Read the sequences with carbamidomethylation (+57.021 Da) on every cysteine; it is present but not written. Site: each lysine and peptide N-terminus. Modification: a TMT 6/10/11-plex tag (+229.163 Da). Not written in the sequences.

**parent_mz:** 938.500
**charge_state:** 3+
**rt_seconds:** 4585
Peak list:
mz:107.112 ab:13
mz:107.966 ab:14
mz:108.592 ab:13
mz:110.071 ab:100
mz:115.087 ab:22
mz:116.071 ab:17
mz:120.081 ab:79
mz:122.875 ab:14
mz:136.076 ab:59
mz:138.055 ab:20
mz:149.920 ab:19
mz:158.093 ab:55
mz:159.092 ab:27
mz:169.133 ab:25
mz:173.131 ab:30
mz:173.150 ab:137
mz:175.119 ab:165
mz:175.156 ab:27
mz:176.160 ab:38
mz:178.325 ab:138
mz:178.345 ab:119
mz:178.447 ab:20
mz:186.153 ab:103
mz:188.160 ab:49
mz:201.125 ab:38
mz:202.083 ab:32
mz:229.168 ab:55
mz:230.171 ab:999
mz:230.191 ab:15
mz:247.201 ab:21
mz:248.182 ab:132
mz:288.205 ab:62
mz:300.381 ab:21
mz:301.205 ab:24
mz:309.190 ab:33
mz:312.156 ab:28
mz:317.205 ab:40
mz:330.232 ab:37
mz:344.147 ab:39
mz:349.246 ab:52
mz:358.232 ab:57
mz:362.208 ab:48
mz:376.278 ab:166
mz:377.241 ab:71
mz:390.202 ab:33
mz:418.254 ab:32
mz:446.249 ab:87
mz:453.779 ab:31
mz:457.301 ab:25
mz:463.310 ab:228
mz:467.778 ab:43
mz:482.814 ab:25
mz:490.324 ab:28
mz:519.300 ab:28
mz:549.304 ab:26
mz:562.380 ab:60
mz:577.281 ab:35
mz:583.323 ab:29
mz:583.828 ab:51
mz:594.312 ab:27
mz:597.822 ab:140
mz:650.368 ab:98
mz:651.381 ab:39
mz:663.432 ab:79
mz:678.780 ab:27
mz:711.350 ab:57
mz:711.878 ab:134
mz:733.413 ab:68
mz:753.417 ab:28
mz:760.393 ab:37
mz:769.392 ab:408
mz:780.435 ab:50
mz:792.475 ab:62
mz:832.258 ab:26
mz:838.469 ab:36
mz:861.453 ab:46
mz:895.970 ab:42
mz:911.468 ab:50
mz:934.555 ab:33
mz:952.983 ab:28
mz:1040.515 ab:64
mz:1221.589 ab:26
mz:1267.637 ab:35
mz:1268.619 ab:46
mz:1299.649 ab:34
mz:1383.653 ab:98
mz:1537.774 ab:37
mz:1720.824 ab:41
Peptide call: SEMKMEIDDLASNVETVSK 0.99
Mods: only the fixed ones
Elemental formula: C111[13C]12H208N25[15N]3O41S2
Species: Homo sapiens
Identified fragments: 376.278 y1+ | 463.310 y2+ | 562.380 y3+ | 663.432 y4+ | 792.475 y5+ | 317.205 b1+ | 446.249 b2+ | 934.555 b4+ | 467.778 b4++ | 597.822 b6++ | 711.878 b8++ | 1537.774 b9+ | 769.392 b9++ | 861.453 b11++ | 760.393 b9-H2O++ | 895.970 b12-H2O++ | 952.983 b13-H2O++ | 418.254 a2+ | 344.147 int IDD | 230.171 intact tag

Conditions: Organism: Homo sapiens. Experimental condition: material: lower extremity artery. Cleaved with trypsin. Spectra were recorded on TripleTOF 5600 using HCD fragmentation.